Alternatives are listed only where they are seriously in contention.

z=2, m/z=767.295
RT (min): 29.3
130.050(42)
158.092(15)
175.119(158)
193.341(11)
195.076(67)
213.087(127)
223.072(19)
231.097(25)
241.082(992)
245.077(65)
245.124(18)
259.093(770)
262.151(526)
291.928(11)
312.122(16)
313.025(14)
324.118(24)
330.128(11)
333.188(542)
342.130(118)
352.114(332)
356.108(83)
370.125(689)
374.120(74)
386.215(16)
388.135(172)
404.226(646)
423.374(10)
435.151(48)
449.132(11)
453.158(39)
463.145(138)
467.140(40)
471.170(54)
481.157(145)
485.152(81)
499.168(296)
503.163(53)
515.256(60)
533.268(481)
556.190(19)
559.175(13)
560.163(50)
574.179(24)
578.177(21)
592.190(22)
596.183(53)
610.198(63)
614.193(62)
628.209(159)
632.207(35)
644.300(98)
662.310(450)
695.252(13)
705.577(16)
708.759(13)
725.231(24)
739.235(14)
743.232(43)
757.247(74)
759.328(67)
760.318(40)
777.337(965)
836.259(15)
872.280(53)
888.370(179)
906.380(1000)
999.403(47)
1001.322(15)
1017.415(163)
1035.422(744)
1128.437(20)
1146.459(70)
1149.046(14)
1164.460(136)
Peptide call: (-17.03)-QEEEEEDEEAASR (99%)
Taxon: Homo sapiens; Measured neutral mass: 1532.575 Da
Explained peaks:
mz,ion
175.119,y1
262.151,y2
333.188,y3
404.226,y4
533.268,y5
662.310,y6
777.337,y7
906.380,y8
1035.422,y9
1164.460,y10
241.082,b2
370.125,b3
499.168,b4
628.209,b5
757.247,b6
872.280,b7
1001.322,b8
158.092,y1-NH3
245.124,y2-NH3
386.215,y4-H2O
515.256,y5-H2O
644.300,y6-H2O
759.328,y7-H2O
888.370,y8-H2O
1017.415,y9-H2O
1146.459,y10-H2O
223.072,b2-H2O
352.114,b3-H2O
481.157,b4-H2O
610.198,b5-H2O
739.235,b6-H2O
213.087,a2
342.130,a3
471.170,a4
231.097,int EE-CO
245.077,int ED
259.093,int EE
330.128,int EEA
356.108,int EED-H2O
374.120,int EED
388.135,int EEE
503.163,int EEED

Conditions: The specimen is from Homo sapiens. MS/MS fragmentation: HCD.